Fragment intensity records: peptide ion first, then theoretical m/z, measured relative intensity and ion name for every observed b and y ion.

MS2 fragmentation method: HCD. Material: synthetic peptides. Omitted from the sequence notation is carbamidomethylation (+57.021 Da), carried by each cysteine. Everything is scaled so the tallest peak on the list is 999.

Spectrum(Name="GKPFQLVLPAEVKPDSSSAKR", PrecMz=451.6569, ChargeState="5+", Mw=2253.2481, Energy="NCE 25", peak_mz=[175.12,186.12,274.66,279.66,318.18,336.20,385.73,424.22,425.56,430.24,457.91,461.28,488.26,495.61,537.80,548.32,558.30,566.32,602.32,635.35,637.84,671.39,686.36,742.91,770.46,792.44,847.43,883.54,975.52,976.53], h=[15,61,3,29,17,21,10,27,25,15,999,5,23,233,24,8,51,5,53,15,122,58,243,37,32,5,51,7,6,5], assignment=["y1","b2","y5(2+)","b5(2+)","y6(2+)","b6(2+)","b7(2+)","y8(2+)","y12(3+)","b4","y13(3+)","y4","y9(2+)","y14(3+)","y10(2+)","y5","b5","y16(3+)","y11(2+)","y6","y12(2+)","b6","y13(2+)","y14(2+)","b7","y15(2+)","y8","b8","y9","b19(2+)"])

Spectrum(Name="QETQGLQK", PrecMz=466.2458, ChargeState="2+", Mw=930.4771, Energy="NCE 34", peak_mz=[147.11,275.17,445.28,573.34,674.38,785.38], h=[999,267,930,241,385,188], assignment=["y1","y2","y4","y5","y6","b7"])

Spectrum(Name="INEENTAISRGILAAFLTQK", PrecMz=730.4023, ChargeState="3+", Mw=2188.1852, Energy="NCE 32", peak_mz=[147.11,228.13,275.17,357.18,376.22,486.22,489.30,593.30,600.26,609.37,636.37,649.84,652.89,707.41,709.43,744.95,778.45,795.47,850.95,852.49,891.53,917.02,981.54,1022.05,1038.56,1061.64,1185.59,1298.67,1304.77], h=[118,602,164,208,358,35,158,59,8,30,188,29,250,195,265,372,237,390,9,623,236,586,999,56,827,45,59,32,15], assignment=["y1","b2","y2","b3","y3","b4","y4","b11(2+)","b5","y11(2+)","y5","b12(2+)","y12(2+)","y6","y13(2+)","y14(2+)","y7","y15(2+)","b16(2+)","y16(2+)","y8","y17(2+)","y18(2+)","b19(2+)","y19(2+)","y10","b11","b12","y12"])

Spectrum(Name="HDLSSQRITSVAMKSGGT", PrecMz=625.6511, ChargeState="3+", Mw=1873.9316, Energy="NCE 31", peak_mz=[120.07,177.09,234.11,253.09,321.14,366.18,412.70,449.24,453.21,469.25,519.77,540.24,563.29,580.28,604.33,612.82,648.34,651.31,711.87,713.86,750.38,755.39,777.91,811.93,821.42,837.41,869.44,938.46,1224.63,1295.67,1426.71], h=[109,73,14,999,86,147,106,207,41,59,99,17,186,127,127,318,846,159,70,256,45,309,102,602,32,69,609,49,17,49,20], assignment=["y1","y2","y3","b2","y4","b3","b7(2+)","y5","b4","b8(2+)","b9(2+)","b5","b10(2+)","y6","y12(2+)","b11(2+)","b12(2+)","y7","y14(2+)","b13(2+)","y8","y15(2+)","b14(2+)","y16(2+)","b15(2+)","y9","y17(2+)","y10","b11","b12","b13"])

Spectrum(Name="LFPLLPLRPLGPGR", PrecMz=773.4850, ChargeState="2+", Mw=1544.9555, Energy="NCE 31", peak_mz=[175.12,261.16,329.19,358.21,471.30,481.80,538.34,584.38,596.35,643.41,716.94,752.45,962.59,1188.76], h=[173,183,156,144,125,107,71,111,224,999,177,64,272,49], assignment=["y1","b2","y3","b3","b4","y9(2+)","y10(2+)","b5","y6","y12(2+)","y13(2+)","y7","y9","y11"])

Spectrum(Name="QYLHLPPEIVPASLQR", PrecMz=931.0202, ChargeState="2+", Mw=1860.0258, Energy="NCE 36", peak_mz=[175.12,292.13,405.21,542.27,603.85,655.36,671.38,770.45,883.54,1109.63,1190.66,1206.68,1319.77], h=[106,100,163,185,94,126,119,32,96,56,33,999,53], assignment=["y1","b2","b3","b4","y11(2+)","b5","y6","y7","y8","y10","b10","y11","y12"])

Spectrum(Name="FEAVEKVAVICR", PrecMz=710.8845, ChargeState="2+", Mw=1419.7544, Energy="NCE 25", peak_mz=[175.12,277.12,335.15,348.16,423.25,447.22,448.23,487.78,537.31,547.30,572.83,576.27,618.34,637.35,704.36,717.41,803.43,845.50,874.47,973.54,974.55,1073.61,1086.62,1144.65], h=[102,293,82,602,31,187,229,47,229,205,999,194,675,151,81,639,286,486,114,57,732,144,30,162], assignment=["y1","b2","y2","b3","y7(2+)","b4","y3","y8(2+)","y9(2+)","y4","y10(2+)","b5","y5","y11(2+)","b6","y6","b7","y7","b8","b9","y8","y9","b10","y10"])